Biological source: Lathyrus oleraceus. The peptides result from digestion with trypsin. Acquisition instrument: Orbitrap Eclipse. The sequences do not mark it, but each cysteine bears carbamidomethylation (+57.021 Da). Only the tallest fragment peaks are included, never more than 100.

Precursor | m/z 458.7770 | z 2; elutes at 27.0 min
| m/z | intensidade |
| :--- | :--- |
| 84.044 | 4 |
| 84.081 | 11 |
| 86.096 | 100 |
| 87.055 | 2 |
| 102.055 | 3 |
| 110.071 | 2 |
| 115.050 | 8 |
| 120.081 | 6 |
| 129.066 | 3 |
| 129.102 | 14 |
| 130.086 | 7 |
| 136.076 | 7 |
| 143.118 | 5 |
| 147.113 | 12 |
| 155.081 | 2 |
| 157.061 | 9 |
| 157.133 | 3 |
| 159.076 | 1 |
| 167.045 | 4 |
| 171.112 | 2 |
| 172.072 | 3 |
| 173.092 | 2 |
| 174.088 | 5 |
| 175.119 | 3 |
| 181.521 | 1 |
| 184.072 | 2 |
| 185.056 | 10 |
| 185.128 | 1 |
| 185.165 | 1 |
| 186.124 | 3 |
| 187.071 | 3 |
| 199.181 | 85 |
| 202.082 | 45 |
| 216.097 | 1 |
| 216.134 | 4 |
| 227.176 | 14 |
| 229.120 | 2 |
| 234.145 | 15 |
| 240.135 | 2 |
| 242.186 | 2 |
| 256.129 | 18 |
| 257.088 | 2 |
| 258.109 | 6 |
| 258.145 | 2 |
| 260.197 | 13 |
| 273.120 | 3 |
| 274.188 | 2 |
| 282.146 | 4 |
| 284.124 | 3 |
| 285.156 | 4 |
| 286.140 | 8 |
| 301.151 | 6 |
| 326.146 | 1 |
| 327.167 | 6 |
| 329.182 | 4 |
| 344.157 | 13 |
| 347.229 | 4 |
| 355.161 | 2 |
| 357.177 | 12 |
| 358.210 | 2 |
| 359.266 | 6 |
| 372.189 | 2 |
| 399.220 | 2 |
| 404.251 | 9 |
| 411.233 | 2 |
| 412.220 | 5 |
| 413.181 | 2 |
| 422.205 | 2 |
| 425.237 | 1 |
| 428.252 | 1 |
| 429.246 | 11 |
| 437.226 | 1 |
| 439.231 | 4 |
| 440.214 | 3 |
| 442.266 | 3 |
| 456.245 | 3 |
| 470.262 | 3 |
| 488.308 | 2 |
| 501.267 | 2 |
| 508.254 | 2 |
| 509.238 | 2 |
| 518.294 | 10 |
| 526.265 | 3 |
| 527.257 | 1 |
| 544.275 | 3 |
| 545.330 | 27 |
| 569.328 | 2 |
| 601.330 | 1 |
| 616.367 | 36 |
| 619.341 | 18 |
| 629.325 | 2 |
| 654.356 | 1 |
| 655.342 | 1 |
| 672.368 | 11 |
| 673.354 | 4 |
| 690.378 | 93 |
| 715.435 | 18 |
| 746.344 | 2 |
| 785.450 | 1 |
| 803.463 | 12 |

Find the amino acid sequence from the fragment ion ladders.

Charge 2+ and m/z 458.7770 put the neutral mass of the precursor at 915.539 Da.

y series, C-terminal end first, starting from the mass of water plus a proton (19.018):
y1 147.113: +128.095 = K
y2 234.145: +87.032 = S
y3 347.229: +113.084 = L/I
y4 404.251: +57.022 = G
y5 518.294: +114.043 = N
y6 619.341: +101.047 = T
y7 690.378: +71.037 = A
y8 803.463: +113.085 = L/I
MH+ - last y ion: 113.08 = L/I

The matched peptide is LIATNGLSK, calculated mass 915.539 Da. The steps do not tell L from I, so the letters chosen there are not shown by the ladders.

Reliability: 0.99
Labelled peaks:
- imm. K-NH3, 84.081
- imm. L/I, 86.096
- imm. N, 87.055
- y1-H2O+, 129.102
- y1-NH3+, 130.086
- internal-GL-CO, 143.118
- y1+, 147.113
- internal-AT-H2O, 155.081
- internal-IA-CO, 157.133
- internal-GL, 171.112
- internal-NG, 172.072
- internal-AT, 173.092
- internal-IA, 185.128
- a2+, 199.181
- internal-TN, 216.097
- y2-H2O+, 216.134
- b2+, 227.176
- y2+, 234.145
- internal-GLS-H2O, 240.135
- internal-GLS, 258.145
- internal-TNG, 273.120
- internal-NGL, 285.156
- internal-ATNG, 344.157
- y3+, 347.229
- y4+, 404.251
- y5-NH3+, 501.267
- y5+, 518.294
- y6-H2O+, 601.330
- y6+, 619.341
- y7-H2O+, 672.368
- y7-NH3+, 673.354
- y7+, 690.378
- y8-H2O+, 785.450
- y8+, 803.463
Further peaks fit a co-eluting peptide: SNVAGEVLK (2+), giving b2+ 202.082, y2+ 260.197, b3+ 301.151, y3+ 359.266, b4+ 372.189, y4+ 488.308, y5+ 545.330, y6+ 616.367, y7+ 715.435